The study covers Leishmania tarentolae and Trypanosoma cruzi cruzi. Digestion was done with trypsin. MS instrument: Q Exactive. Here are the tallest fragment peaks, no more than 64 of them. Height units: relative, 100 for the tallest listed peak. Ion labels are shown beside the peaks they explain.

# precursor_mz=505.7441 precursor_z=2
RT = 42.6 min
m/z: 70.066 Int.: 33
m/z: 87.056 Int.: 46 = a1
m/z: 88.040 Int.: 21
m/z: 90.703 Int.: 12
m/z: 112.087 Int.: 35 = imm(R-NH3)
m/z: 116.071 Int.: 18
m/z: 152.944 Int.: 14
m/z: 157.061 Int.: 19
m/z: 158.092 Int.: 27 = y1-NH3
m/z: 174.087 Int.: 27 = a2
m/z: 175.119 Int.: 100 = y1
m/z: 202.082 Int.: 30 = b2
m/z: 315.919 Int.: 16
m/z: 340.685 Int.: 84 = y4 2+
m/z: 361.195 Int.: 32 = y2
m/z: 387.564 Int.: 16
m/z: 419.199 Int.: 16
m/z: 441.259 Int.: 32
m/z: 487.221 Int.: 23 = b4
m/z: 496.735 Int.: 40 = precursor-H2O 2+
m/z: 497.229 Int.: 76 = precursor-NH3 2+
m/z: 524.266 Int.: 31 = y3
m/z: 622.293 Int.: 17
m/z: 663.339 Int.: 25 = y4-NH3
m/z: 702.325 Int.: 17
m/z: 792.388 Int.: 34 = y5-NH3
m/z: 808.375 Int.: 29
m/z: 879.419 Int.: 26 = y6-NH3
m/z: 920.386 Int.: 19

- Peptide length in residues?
  It has 7 residues.

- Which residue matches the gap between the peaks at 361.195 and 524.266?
  The interval measures 163.071 and matches tyrosine (Y), residue mass 163.063.

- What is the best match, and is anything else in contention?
  NSERYWR
Certainty: 95%

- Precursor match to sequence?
  Calculated m/z: 505.7438; error: +0.7 ppm.

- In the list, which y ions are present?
  y1, y2, y3 and y4.

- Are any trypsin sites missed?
  The chain stayed uncut after R4, which makes 1.

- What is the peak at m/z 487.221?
  What appears at m/z 487.221 is b4, namely the first 4 residues (NSER), charge 1+.